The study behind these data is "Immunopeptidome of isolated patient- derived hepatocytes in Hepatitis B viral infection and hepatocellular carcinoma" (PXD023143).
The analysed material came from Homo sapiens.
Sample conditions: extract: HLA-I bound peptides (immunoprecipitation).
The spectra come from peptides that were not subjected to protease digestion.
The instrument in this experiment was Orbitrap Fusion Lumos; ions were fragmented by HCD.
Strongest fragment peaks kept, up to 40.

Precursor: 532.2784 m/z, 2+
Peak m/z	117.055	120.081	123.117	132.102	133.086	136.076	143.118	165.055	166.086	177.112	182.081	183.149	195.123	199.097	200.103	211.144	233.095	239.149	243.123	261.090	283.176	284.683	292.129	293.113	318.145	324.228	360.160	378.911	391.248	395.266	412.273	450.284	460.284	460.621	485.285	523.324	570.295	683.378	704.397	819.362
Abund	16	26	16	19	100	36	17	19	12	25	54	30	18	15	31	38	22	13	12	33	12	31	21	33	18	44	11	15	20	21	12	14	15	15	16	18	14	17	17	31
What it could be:
- EMVPIIAQY (prob. 0.99)
Mods: none; Elemental formula: C49H78N10O14S; Share of listed intensity explained: 36%; Bond coverage: 5 of 8; Measured neutral mass: 1062.542 Da
Peaks accounted for: 182.08 [y1], 324.23 [internal PII], 136.08 [immonium Y], 261.09 [b2], 293.11 [y2-NH3], 233.10 [a2], 292.13 [y2-H2O], 395.27 [internal PIIA], 523.32 [internal PIIAQ], 704.40 [y6], 683.38 [b6], 570.30 [b5], 360.16 [b3]